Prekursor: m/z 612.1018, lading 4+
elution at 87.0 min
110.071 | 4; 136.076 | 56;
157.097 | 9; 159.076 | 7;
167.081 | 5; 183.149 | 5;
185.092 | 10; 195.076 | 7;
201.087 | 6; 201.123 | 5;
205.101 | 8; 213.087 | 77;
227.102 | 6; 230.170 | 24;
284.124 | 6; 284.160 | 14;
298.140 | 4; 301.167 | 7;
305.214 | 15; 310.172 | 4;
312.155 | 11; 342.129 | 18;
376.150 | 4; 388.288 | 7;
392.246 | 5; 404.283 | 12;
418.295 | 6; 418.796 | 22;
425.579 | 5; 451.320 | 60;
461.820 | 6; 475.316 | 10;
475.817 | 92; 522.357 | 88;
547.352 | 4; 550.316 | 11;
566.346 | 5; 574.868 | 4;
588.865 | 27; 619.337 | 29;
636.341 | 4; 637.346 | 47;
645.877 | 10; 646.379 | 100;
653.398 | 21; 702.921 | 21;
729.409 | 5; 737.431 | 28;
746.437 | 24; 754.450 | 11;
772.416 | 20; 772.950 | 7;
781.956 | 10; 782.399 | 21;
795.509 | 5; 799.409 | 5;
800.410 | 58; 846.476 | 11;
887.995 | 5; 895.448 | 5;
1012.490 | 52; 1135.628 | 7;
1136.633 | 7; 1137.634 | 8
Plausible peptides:
  [+304.2071]-VK[+304.2071]NPEDLSAETMAK[+304.2071], probability 0.99
Modified residues: a TMTpro tag on the N-terminus, a TMTpro tag on K2 and a TMTpro tag on K14
Calculated monoisotopic mass: 2444.3766 Da
Bond coverage: 12 of 13
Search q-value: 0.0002
Source protein: Protein phosphatase methylesterase 1 (PPME1, Q9Y570)
Protein's organism: Homo sapiens
Measured neutral mass: 2444.378 Da
Residues whose order the peaks leave open: P4-E5
Fragment assignments:
451.320,y1+ +K[+304.2071]
522.357,y2+ +A
653.398,y3+ +M
754.450,y4+ +T
404.283,b1+ +[+304.2071]-V
418.796,b2++ +K[+304.2071]
475.817,b3++ +N
588.865,b5++ +PE
646.379,b6++ +D
702.921,b7++ +L
746.437,b8++ +S
781.956,b9++ +A
846.476,b10++ +E
1136.633,y8-H2O+
772.950,b9-H2O++
887.995,b11-H2O++
159.076,internal SA
201.087,internal AE
201.123,internal LS
227.102,internal PE
342.129,internal PED
547.352,internal K[+304.2071]N
305.214,tag ion
1137.634,y8-H2O+ isotope

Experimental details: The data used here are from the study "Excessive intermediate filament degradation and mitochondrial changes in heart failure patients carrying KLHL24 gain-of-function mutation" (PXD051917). Sample organism: Homo sapiens. Proteins were digested with trypsin. Run on Orbitrap Exploris 480, fragmented with HCD.